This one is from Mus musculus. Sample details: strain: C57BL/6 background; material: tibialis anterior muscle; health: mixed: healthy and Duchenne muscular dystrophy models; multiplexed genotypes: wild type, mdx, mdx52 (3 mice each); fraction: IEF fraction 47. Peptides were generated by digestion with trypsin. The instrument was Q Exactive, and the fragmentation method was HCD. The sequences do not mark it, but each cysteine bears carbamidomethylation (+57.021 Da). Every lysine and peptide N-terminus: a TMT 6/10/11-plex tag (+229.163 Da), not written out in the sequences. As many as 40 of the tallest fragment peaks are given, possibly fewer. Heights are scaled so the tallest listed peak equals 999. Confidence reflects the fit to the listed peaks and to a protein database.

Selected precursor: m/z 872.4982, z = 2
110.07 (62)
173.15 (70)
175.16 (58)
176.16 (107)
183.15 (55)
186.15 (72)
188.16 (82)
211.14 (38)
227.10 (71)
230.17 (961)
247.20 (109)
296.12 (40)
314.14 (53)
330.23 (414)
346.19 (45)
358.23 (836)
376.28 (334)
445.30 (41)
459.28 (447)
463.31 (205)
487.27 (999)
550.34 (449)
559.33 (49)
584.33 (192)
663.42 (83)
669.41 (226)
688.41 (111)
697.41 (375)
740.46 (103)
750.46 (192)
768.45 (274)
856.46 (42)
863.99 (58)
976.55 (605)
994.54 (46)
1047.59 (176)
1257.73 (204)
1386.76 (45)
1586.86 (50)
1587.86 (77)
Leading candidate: QEPIAPESISSK
Estimated confidence: high, 99%
Alternative assignments: -
PTMs: only the fixed ones
Chemical formula: C71[13C]8H132N16[15N]2O25
Theoretical neutral mass: 1742.9820 Da
Protein's organism: Mus musculus
Precursor neutral mass: 1742.982 Da
Residues the ladder does not order: P6-E7
Assigned peaks:
110.07 (62) (n/a)
173.15 (70) (n/a)
175.16 (58) (n/a)
176.16 (107) (n/a)
183.15 (55) (internal-PI-CO)
186.15 (72) (n/a)
188.16 (82) (n/a)
211.14 (38) (internal-PI)
227.10 (71) (internal-EP)
230.17 (961) (cleaved tag)
247.20 (109) (n/a)
296.12 (40) (internal-PES-H2O)
314.14 (53) (internal-PES)
330.23 (414) (a1)
346.19 (45) (n/a)
358.23 (836) (b1)
376.28 (334) (y1)
445.30 (41) (y2-H2O)
459.28 (447) (a2)
463.31 (205) (y2)
487.27 (999) (b2)
550.34 (449) (y3)
559.33 (49) (n/a)
584.33 (192) (b3)
663.42 (83) (y4)
669.41 (226) (a4)
688.41 (111) (n/a)
697.41 (375) (b4)
740.46 (103) (a5)
750.46 (192) (y5)
768.45 (274) (b5)
856.46 (42) (n/a)
863.99 (58) (parent-NH3^2)
976.55 (605) (y7)
994.54 (46) (b7)
1047.59 (176) (y8)
1257.73 (204) (y10)
1386.76 (45) (y11)
1586.86 (50) (n/a)
1587.86 (77) (n/a)